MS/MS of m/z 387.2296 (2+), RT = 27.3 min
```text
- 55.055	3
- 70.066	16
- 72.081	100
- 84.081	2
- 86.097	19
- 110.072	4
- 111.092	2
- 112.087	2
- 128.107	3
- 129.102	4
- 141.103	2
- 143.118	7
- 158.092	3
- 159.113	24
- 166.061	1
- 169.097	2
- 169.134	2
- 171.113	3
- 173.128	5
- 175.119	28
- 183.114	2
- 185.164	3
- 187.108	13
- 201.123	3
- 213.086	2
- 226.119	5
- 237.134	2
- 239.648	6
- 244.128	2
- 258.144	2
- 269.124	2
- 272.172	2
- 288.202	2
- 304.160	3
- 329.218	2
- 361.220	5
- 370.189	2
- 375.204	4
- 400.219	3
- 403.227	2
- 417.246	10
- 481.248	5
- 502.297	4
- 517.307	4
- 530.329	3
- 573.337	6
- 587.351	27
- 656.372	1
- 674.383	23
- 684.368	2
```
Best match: VSGLLER
Estimated confidence: almost certain, 99%
Molecular formula: C33H60N10O11
Mass error: +0.4 ppm
Backbone bonds with an ion: 6 of 6
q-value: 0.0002
From protein: Probable cytosol aminopeptidase (pepA, Q0RCV5)
Species: Frankia alni
Measured neutral mass: 772.445 Da
Stretches of unproven order: none
Explained peaks:
72.081,Imm-V
86.097,Imm-L/I
112.087,Imm-R-NH3
143.118,int. GL-CO
158.092,y(1)-NH3
159.113,a(2)
169.097,b(2)-H2O
171.113,int. GL
175.119,y(1)
187.108,b(2)
226.119,b(3)-H2O
244.128,b(3)
258.144,int. SGL
304.160,y(2)
400.219,y(3)-NH3
417.246,y(3)
530.329,y(4)
587.351,y(5)
656.372,y(6)-H2O
674.383,y(6)

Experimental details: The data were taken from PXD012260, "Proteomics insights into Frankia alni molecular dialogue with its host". Source species: Frankia alni ACN14a. Recorded for this sample: strain: ACN14a. Digestion of the proteins employed trypsin. MS instrument: Q Exactive.